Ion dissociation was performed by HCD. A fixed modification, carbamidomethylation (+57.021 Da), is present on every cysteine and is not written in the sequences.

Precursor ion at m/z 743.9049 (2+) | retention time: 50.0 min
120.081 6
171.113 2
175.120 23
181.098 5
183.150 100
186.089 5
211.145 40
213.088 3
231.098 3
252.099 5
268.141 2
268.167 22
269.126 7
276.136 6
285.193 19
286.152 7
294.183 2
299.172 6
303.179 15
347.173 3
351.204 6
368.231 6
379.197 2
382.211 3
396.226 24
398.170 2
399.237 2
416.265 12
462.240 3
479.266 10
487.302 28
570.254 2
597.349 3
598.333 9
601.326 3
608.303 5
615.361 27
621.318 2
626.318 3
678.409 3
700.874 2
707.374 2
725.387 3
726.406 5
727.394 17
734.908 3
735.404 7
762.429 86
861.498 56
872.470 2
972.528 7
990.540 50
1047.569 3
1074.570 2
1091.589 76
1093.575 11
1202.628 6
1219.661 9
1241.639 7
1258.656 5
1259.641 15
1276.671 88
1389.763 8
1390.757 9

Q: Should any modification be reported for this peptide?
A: No.

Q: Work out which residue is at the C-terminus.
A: R (arginine).

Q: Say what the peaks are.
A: 175.120 [y1 +R]; 303.179 [y2 +Q]; 416.265 [y3 +L]; 487.302 [y4 +A]; 615.361 [y5 +Q]; 762.429 [y6 +F]; 861.498 [y7 +V]; 990.540 [y8 +E]; 1091.589 [y9 +T]; 1219.661 [y10 +Q]; 1276.671 [y11 +G]; 1389.763 [y12 +L]; 211.145 [b2 +PL]; 268.167 [b3 +G]; 396.226 [b4 +Q]; 626.318 [b6 +TE]; 725.387 [b7 +V]; 286.152 [y2-NH3]; 399.237 [y3-NH3]; 598.333 [y5-NH3]; 972.528 [y8-H2O]; 1074.570 [y9-NH3]; 1202.628 [y10-NH3]; 601.326 [y10-H2O++]; 1258.656 [y11-H2O]; 1259.641 [y11-NH3]; 379.197 [b4-NH3]; 479.266 [b5-H2O]; 608.303 [b6-H2O]; 707.374 [b7-H2O]; 183.150 [a2]; 368.231 [a4]; 734.908 [parent-H2O++]; 171.113 [internal LG]; 186.089 [internal GQ]; 213.088 [internal TE-H2O]; 231.098 [internal TE]; 276.136 [internal FQ]; 299.172 [internal LGQ]; 347.173 [internal FQA]; 120.081 [immonium F]; 1390.757 [y12 13C]

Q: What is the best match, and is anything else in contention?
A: PLGQTEVFQALQR, 99%

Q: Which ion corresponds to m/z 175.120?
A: m/z 175.120 represents y1, namely the last residue (R), charge 1+.

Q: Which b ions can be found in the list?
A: b2, b3, b4, b6 and b7.